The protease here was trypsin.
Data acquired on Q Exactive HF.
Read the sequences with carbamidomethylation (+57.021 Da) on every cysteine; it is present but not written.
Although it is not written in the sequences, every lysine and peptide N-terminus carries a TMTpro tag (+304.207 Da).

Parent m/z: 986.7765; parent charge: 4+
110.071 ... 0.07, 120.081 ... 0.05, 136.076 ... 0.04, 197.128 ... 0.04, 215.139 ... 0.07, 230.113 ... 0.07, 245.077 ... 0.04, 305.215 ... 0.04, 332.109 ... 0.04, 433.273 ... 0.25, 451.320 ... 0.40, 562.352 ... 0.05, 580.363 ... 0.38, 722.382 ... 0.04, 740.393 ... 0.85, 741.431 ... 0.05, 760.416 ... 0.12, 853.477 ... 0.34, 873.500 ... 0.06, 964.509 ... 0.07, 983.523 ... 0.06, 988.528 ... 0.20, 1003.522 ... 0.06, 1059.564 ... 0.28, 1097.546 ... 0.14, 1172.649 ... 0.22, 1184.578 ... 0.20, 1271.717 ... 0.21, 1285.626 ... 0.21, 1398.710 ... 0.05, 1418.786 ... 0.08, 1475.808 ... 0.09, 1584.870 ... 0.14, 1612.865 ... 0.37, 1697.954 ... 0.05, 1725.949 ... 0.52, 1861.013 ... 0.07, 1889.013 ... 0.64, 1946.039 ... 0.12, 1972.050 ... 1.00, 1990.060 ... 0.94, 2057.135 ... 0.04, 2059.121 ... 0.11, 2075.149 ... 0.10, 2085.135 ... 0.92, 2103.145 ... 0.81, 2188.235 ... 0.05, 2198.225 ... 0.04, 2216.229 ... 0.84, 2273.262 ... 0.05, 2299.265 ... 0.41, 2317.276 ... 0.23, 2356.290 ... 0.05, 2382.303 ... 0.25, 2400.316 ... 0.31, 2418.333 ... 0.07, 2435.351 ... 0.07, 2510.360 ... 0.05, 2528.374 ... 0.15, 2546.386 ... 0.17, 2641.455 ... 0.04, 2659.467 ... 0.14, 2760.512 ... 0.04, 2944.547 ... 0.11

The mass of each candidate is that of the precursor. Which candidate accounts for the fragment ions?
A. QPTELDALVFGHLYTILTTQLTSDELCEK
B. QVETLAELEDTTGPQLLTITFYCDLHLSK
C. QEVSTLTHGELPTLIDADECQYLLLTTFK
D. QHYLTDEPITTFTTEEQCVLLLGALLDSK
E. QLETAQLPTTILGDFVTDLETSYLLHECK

(A)
Matches (b and y ions) = 28 for A, 2 for B, 2 for C, 2 for D and 3 for E.

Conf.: 0.99
Fragment ions:
y1 +K	451.320
y2 +E	580.363
y3 +C	740.393
y4 +L	853.477
y6 +DE	1097.546
y7 +S	1184.578
y8 +T	1285.626
y9 +L	1398.710
b1 +Q	433.273
b4 +PTE	760.416
b5 +L	873.500
b6 +D	988.528
b7 +A	1059.564
b8 +L	1172.649
b9 +V	1271.717
b10 +F	1418.786
b11 +G	1475.808
b12 +H	1612.865
b13 +L	1725.949
b14 +Y	1889.013
b15 +T	1990.060
b16 +I	2103.145
b17 +L	2216.229
b18 +T	2317.276
b19 +T	2418.333
b20 +Q	2546.386
b21 +L	2659.467
b22 +T	2760.512
y2-H2O	562.352
y3-H2O	722.382
y5-H2O	964.509
b15-H2O	1972.050
b16-H2O	2085.135
b17-H2O	2198.225
b18-H2O	2299.265
b19-H2O	2400.316
b20-H2O	2528.374
b21-H2O	2641.455
b24-H2O	2944.547
a12	1584.870
a13	1697.954
a14	1861.013
a16	2075.149
a17	2188.235
int(TI-H2O)	197.128
int(TI)	215.139
int(TQ)	230.113
int(DE)	245.077
int(SDE)	332.109
imm. H	110.071
imm. F	120.081
imm. Y	136.076
intact tag	305.215